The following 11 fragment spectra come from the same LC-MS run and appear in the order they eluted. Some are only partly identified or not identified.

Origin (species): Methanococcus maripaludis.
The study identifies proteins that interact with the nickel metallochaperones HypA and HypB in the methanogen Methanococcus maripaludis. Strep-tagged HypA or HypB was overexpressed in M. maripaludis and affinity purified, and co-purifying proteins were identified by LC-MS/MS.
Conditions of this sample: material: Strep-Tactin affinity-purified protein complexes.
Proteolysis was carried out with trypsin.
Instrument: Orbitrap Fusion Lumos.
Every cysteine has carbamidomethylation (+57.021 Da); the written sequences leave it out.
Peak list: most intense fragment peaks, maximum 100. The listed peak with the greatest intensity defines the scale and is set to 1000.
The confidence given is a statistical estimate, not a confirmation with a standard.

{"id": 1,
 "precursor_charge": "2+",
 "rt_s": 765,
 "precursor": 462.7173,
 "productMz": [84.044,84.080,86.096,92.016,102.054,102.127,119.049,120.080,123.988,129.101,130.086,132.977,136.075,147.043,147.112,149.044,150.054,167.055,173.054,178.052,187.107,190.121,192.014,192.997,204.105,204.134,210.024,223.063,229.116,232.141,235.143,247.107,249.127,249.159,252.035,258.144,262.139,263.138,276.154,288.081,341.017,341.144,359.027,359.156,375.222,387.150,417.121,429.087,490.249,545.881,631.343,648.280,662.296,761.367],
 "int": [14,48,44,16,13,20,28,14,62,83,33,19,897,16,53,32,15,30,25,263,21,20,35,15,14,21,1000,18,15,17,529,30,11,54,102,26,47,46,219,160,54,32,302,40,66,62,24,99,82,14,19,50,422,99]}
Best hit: unassigned

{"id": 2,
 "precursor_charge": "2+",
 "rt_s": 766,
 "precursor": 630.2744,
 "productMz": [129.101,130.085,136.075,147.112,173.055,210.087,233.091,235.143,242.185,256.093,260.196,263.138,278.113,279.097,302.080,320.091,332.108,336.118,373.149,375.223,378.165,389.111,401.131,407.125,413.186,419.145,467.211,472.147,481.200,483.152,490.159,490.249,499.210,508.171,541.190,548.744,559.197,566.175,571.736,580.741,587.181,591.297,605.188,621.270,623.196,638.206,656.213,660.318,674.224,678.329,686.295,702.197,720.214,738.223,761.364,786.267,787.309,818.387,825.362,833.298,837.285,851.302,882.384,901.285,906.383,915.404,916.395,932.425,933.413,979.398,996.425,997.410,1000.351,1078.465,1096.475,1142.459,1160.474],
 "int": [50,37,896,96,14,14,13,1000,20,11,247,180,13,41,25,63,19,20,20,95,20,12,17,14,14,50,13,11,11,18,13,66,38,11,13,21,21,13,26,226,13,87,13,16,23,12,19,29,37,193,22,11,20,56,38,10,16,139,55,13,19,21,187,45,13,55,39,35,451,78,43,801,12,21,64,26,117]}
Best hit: VYN(deam)GM(ox)STDDLK, probability 99%
Peak labels:
* 129.101 = y1-H2O
* 130.085 = y1-NH3
* 136.075 = immonium Y
* 147.112 = y1
* 173.055 = N(deam)G internal
* 235.143 = a2
* 242.185 = y2-H2O
* 260.196 = y2
* 263.138 = b2
* 279.097 = YN(deam) internal
* 320.091 = N(deam)GM(ox) internal
* 332.108 = TDD internal
* 336.118 = YN(deam)G internal
* 375.223 = y3
* 378.165 = b3
* 407.125 = N(deam)GM(ox)S internal
* 413.186 = y7++
* 467.211 = y9-CH4SO++
* 483.152 = YN(deam)GM(ox) internal
* 490.249 = y4
* 499.210 = y9++
* 548.744 = y10-CH4SO++
* 571.736 = y10-H2O++
* 580.741 = y10++
* 591.297 = y5
* 621.270 = precursor-H2O++
* 660.318 = y6-H2O
* 678.329 = y6
* 761.364 = y7-CH4SO
* 818.387 = y8-CH4SO
* 825.362 = y7
* 882.384 = y8
* 933.413 = y9-CH4SO
* 979.398 = y9-H2O
* 997.410 = y9
* 1000.351 = b9
* 1096.475 = y10-CH4SO
* 1142.459 = y10-H2O
* 1160.474 = y10

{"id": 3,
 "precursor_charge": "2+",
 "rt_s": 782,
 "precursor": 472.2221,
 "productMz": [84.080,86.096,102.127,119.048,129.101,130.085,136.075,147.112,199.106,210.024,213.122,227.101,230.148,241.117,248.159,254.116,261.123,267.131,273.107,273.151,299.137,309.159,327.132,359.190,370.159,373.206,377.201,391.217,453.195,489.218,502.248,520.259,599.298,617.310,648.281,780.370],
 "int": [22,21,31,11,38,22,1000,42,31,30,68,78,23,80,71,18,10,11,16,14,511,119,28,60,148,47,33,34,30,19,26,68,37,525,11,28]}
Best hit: YYPE(me)ETK, probability 45%; YYPEE(me)TK, probability 45%
Peak labels (top candidate):
* 84.080 = immonium K-NH3
* 129.101 = y1-H2O
* 130.085 = y1-NH3
* 136.075 = immonium Y
* 147.112 = y1
* 213.122 = PE(me)-CO internal
* 230.148 = y2-H2O
* 241.117 = PE(me) internal
* 248.159 = y2
* 261.123 = YP internal
* 273.107 = E(me)E internal
* 299.137 = a2
* 309.159 = y5++
* 327.132 = b2
* 359.190 = y3-H2O
* 370.159 = PE(me)E internal
* 377.201 = y3
* 502.248 = y4-H2O
* 520.259 = y4
* 599.298 = y5-H2O
* 617.310 = y5
* 780.370 = y6

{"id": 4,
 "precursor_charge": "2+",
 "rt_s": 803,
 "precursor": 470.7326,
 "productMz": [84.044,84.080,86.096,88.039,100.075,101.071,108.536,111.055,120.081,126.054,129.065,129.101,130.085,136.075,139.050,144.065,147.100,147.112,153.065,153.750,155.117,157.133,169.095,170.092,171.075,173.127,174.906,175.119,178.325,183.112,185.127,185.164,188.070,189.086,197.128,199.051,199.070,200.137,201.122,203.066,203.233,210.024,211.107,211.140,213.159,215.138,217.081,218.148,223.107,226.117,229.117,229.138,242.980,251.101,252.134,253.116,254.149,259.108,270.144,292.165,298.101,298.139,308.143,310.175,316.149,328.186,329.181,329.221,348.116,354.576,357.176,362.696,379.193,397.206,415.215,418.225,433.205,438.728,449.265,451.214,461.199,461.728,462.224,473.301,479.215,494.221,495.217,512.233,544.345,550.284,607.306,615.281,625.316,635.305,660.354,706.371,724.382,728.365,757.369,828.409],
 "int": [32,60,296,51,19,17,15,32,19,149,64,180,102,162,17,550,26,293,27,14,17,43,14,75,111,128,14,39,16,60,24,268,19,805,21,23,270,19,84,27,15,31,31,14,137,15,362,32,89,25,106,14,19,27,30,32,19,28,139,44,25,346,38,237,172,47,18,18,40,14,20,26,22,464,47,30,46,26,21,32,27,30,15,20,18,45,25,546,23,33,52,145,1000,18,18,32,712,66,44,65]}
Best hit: DTVIDSYK, probability 99%
Peak labels:
* 84.080 = immonium K-NH3
* 86.096 = immonium L/I
* 88.039 = a1
* 129.101 = y1-H2O
* 130.085 = y1-NH3
* 136.075 = immonium Y
* 147.112 = y1
* 173.127 = TV-CO internal
* 183.112 = TV-H2O internal
* 185.164 = VI-CO internal
* 189.086 = a2
* 199.070 = b2-H2O
* 201.122 = TV internal
* 203.066 = DS internal
* 213.159 = VI internal
* 217.081 = b2
* 223.107 = SY-CO internal
* 229.117 = ID internal
* 251.101 = SY internal
* 292.165 = y2-H2O
* 298.139 = b3-H2O
* 310.175 = y2
* 316.149 = b3
* 328.186 = VID internal
* 362.696 = y6++
* 379.193 = y3-H2O
* 397.206 = y3
* 415.215 = VIDS internal
* 461.728 = precursor-H2O++
* 494.221 = y4-H2O
* 512.233 = y4
* 607.306 = y5-H2O
* 625.316 = y5
* 706.371 = y6-H2O
* 724.382 = y6

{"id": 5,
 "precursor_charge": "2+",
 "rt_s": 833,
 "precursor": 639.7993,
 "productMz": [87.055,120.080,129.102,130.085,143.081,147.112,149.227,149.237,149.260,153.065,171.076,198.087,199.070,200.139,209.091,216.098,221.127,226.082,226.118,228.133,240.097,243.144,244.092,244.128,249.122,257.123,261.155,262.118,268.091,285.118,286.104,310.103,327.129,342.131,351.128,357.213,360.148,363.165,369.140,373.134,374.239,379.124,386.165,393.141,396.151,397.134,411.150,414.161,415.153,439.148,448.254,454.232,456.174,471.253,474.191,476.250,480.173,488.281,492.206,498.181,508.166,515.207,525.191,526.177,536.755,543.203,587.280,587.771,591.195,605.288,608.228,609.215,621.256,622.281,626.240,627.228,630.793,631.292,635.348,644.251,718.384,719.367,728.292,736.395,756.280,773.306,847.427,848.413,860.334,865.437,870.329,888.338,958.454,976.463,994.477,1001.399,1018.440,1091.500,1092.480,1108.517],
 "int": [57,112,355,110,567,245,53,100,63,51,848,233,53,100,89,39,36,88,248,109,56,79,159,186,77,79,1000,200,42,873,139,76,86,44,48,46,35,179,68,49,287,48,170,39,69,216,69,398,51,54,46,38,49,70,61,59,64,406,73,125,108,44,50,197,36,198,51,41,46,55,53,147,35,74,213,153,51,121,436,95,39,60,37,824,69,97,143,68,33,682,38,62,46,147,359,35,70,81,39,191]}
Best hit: (+26)-SGNEETFNINK, probability 85%
Peak labels:
* 87.055 = immonium N
* 120.080 = immonium F
* 129.102 = y1-H2O
* 130.085 = y1-NH3
* 143.081 = a2
* 147.112 = y1
* 153.065 = b2-H2O
* 171.076 = b2
* 200.139 = NI-CO internal
* 216.098 = NE-CO internal
* 221.127 = TF-CO internal
* 226.082 = NE-H2O internal
* 228.133 = NI internal
* 243.144 = y2-H2O
* 244.092 = NE internal
* 244.128 = y2-NH3
* 249.122 = TF internal
* 257.123 = a3
* 261.155 = y2
* 262.118 = FN internal
* 268.091 = b3-NH3
* 285.118 = b3
* 357.213 = y3-NH3
* 363.165 = TFN internal
* 373.134 = NEE internal
* 374.239 = y3
* 386.165 = a4
* 396.151 = b4-H2O
* 397.134 = b4-NH3
* 414.161 = b4
* 471.253 = y4-NH3
* 476.250 = TFNI internal
* 488.281 = y4
* 492.206 = ETFN internal
* 515.207 = a5
* 525.191 = b5-H2O
* 526.177 = b5-NH3
* 543.203 = b5
* 626.240 = b6-H2O
* 627.228 = b6-NH3
* 630.793 = precursor-H2O++
* 631.292 = precursor-NH3++
* 635.348 = y5
* 644.251 = b6
* 718.384 = y6-H2O
* 719.367 = y6-NH3
* 736.395 = y6
* 773.306 = b7-H2O
* 847.427 = y7-H2O
* 848.413 = y7-NH3
* 865.437 = y7
* 888.338 = b8-NH3
* 976.463 = y8-H2O
* 994.477 = y8
* 1018.440 = b9
* 1091.500 = y9-NH3
* 1108.517 = y9

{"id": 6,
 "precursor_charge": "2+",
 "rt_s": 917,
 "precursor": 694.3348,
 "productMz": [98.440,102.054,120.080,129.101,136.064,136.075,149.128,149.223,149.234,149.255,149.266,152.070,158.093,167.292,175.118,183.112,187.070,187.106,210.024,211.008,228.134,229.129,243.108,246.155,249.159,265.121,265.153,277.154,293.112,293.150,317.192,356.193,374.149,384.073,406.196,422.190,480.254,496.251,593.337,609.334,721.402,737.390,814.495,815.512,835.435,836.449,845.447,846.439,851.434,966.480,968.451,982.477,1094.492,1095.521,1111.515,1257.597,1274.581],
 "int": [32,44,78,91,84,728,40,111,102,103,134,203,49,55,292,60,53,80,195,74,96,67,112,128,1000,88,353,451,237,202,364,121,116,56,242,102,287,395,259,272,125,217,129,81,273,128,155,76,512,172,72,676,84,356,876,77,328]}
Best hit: IYEM(ox)NQIYAAR, probability 99%
Peak labels:
* 102.054 = immonium E
* 136.075 = immonium Y
* 158.093 = y1-NH3
* 175.118 = y1
* 229.129 = y2-NH3
* 243.108 = NQ internal
* 246.155 = y2
* 249.159 = a2
* 277.154 = b2
* 293.112 = YE internal
* 317.192 = y3
* 356.193 = NQI internal
* 406.196 = b3
* 480.254 = y4
* 593.337 = y5
* 721.402 = y6
* 835.435 = y7
* 982.477 = y8
* 1094.492 = y9-NH3
* 1111.515 = y9
* 1274.581 = y10

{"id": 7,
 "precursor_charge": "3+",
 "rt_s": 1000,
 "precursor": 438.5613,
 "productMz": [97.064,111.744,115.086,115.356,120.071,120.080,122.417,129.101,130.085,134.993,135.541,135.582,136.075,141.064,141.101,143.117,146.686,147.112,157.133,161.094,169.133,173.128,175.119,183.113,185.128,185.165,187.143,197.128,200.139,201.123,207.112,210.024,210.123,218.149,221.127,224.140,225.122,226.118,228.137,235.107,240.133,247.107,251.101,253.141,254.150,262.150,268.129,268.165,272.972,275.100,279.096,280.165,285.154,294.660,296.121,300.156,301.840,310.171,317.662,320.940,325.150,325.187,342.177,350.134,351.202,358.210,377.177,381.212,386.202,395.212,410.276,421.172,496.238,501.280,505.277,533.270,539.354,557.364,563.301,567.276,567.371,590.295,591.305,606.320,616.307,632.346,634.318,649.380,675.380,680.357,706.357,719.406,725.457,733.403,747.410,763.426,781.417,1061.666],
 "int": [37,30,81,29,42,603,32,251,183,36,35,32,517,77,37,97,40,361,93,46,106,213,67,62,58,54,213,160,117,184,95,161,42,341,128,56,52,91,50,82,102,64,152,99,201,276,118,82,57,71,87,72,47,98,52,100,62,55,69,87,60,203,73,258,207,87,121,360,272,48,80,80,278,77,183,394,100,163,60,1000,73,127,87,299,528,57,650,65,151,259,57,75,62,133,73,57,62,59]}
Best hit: unassigned

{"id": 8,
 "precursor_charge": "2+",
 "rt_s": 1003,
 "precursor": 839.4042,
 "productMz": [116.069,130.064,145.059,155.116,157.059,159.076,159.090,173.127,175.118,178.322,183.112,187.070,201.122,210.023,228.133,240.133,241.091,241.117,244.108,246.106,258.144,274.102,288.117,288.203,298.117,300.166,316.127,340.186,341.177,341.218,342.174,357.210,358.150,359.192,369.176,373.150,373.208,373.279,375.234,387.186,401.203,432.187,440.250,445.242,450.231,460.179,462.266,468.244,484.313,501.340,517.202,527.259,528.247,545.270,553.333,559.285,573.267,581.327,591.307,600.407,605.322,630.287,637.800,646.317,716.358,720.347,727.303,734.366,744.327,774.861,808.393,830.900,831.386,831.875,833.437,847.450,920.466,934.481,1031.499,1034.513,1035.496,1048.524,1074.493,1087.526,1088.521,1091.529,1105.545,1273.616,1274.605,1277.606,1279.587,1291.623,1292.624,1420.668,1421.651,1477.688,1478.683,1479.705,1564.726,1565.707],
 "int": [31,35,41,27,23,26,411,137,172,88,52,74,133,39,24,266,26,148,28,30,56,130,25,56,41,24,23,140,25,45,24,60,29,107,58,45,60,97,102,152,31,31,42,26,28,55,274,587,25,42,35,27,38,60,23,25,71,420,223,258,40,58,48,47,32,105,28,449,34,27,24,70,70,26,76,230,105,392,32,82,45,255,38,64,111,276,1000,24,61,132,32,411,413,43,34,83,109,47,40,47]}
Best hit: LSGEWGNSIE(me)ESSLR, probability 70%; LSGEWGNSIEE(me)SSLR, probability 20%
Peak labels (top candidate):
* 145.059 = SG internal
* 159.076 = GE-CO internal
* 159.090 = immonium W
* 173.127 = a2
* 175.118 = y1
* 183.112 = b2-H2O
* 187.070 = GE internal
* 201.122 = b2
* 240.133 = b3-H2O
* 244.108 = WG internal
* 258.144 = b3
* 274.102 = SGE internal
* 288.203 = y2
* 298.117 = EW-H2O internal
* 316.127 = EW internal
* 358.150 = WGN internal
* 359.192 = a4
* 369.176 = b4-H2O
* 373.150 = GEW internal
* 375.234 = y3
* 387.186 = b4
* 445.242 = y4-NH3
* 460.179 = SGEW internal
* 462.266 = y4
* 545.270 = a5
* 573.267 = b5
* 591.307 = y5
* 630.287 = b6
* 637.800 = y11-NH3++
* 646.317 = y11++
* 716.358 = y6-H2O
* 727.303 = b7-NH3
* 734.366 = y6
* 744.327 = b7
* 830.900 = precursor-NH3++
* 847.450 = y7
* 934.481 = y8
* 1031.499 = y9-NH3
* 1048.524 = y9
* 1088.521 = y10-NH3
* 1105.545 = y10
* 1273.616 = y11-H2O
* 1274.605 = y11-NH3
* 1291.623 = y11
* 1292.624 = y11 iso1
* 1420.668 = y12
* 1477.688 = y13
* 1478.683 = y13 iso1
* 1564.726 = y14

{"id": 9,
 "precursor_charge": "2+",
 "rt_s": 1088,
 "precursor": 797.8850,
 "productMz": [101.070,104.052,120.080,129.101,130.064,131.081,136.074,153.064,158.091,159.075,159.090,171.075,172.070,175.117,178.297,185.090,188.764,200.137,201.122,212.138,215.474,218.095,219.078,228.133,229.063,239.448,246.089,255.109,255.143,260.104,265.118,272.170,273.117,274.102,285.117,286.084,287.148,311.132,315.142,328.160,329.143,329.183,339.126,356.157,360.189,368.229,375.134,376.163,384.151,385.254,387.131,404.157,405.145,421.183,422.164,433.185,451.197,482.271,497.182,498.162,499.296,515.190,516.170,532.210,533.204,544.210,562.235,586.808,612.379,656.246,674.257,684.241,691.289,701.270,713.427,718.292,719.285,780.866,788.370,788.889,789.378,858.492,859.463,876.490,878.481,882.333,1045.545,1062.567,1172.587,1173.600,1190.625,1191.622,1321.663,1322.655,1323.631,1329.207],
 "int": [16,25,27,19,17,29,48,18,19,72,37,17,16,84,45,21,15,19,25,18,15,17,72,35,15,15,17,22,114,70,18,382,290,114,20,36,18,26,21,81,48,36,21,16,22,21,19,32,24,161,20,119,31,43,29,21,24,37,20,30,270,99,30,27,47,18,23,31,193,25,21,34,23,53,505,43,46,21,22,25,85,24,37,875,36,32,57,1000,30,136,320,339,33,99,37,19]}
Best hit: TGNMQ(deam)WYTINLPR, probability 40%; TGNMQ(deam)WYTLNLPR, probability 40%; TGN(deam)MQWYTINLPR, probability 20%
Peak labels (top candidate):
* 104.052 = immonium M
* 131.081 = a2
* 136.074 = immonium Y
* 158.091 = y1-NH3
* 159.075 = b2
* 159.090 = immonium W
* 172.070 = GN internal
* 175.117 = y1
* 200.137 = IN-CO internal
* 218.095 = NM-CO internal
* 228.133 = IN internal
* 246.089 = NM internal
* 255.109 = b3-H2O
* 255.143 = y2-NH3
* 265.118 = YT internal
* 272.170 = y2
* 273.117 = b3
* 368.229 = y3-NH3
* 375.134 = NMQ(deam) internal
* 376.163 = a4
* 385.254 = y3
* 387.131 = b4-NH3
* 404.157 = b4
* 433.185 = WYT-H2O internal
* 451.197 = WYT internal
* 482.271 = y4-NH3
* 499.296 = y4
* 515.190 = b5-H2O
* 516.170 = b5-NH3
* 533.204 = b5
* 612.379 = y5
* 701.270 = b6-H2O
* 713.427 = y6
* 719.285 = b6
* 789.378 = precursor-NH3++
* 859.463 = y7-NH3
* 876.490 = y7
* 882.333 = b7
* 1045.545 = y8-NH3
* 1062.567 = y8
* 1173.600 = y9-H2O
* 1191.622 = y9
* 1322.655 = y10

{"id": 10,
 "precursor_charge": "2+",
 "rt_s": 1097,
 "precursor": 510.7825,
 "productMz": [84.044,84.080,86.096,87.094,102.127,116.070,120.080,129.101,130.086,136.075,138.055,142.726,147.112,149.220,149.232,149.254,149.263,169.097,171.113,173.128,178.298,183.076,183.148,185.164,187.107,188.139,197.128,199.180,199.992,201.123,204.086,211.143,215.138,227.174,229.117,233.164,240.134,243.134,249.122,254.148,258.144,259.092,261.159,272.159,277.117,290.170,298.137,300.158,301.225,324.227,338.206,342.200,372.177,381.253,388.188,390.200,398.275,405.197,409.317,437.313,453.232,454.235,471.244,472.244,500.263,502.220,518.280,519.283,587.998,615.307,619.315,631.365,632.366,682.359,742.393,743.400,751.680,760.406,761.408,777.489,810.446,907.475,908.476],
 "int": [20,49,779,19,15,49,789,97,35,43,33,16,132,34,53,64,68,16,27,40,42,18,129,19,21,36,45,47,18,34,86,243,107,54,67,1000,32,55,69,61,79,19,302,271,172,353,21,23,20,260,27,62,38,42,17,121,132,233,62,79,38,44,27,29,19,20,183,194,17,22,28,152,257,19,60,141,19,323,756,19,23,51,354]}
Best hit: LFEILDE(me)K, probability 90%
Peak labels:
* 84.044 = immonium E-H2O
* 84.080 = immonium K-NH3
* 86.096 = immonium L/I
* 120.080 = immonium F
* 129.101 = y1-H2O
* 130.086 = y1-NH3
* 147.112 = y1
* 199.180 = IL-CO internal
* 201.123 = LD-CO internal
* 215.138 = EI-CO internal
* 227.174 = IL internal
* 229.117 = LD internal
* 233.164 = a2
* 243.134 = EI internal
* 249.122 = FE-CO internal
* 259.092 = DE(me) internal
* 261.159 = b2
* 272.159 = y2-H2O
* 277.117 = FE internal
* 290.170 = y2
* 342.200 = ILD internal
* 372.177 = LDE(me) internal
* 390.200 = b3
* 405.197 = y3
* 471.244 = EILD internal
* 518.280 = y4
* 631.365 = y5
* 742.393 = y6-H2O
* 760.406 = y6
* 907.475 = y7

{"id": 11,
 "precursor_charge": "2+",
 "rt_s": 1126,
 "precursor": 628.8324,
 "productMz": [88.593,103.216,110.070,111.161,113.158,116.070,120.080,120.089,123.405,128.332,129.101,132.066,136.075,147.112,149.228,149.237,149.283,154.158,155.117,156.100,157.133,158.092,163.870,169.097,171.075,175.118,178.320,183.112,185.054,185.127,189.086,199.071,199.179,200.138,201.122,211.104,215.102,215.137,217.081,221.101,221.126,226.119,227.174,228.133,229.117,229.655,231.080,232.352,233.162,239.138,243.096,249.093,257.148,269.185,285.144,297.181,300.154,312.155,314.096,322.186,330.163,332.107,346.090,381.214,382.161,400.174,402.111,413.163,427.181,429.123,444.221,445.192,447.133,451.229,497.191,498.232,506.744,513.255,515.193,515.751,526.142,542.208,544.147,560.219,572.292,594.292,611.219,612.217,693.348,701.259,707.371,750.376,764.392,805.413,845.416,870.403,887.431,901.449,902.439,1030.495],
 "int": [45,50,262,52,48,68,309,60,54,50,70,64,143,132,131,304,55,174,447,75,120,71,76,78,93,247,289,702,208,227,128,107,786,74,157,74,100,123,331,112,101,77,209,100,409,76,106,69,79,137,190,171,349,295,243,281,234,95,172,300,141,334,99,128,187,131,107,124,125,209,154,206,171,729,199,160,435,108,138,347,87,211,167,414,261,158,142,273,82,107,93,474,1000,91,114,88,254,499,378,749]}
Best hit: LIEHGLEE(me)FR, probability 50%; LIEHGLE(me)EFR, probability 20%; LIE(me)HGLEEFR, probability 15%
Peak labels (top candidate):
* 110.070 = immonium H
* 120.080 = immonium F
* 158.092 = y1-NH3
* 175.118 = y1
* 199.179 = a2
* 227.174 = b2
* 300.154 = GLE internal
* 322.186 = y2
* 451.229 = y7++
* 506.744 = y8-H2O++
* 515.751 = y8++
* 572.292 = y9++
* 594.292 = y4
* 707.371 = y5
* 764.392 = y6
* 901.449 = y7
* 1030.495 = y8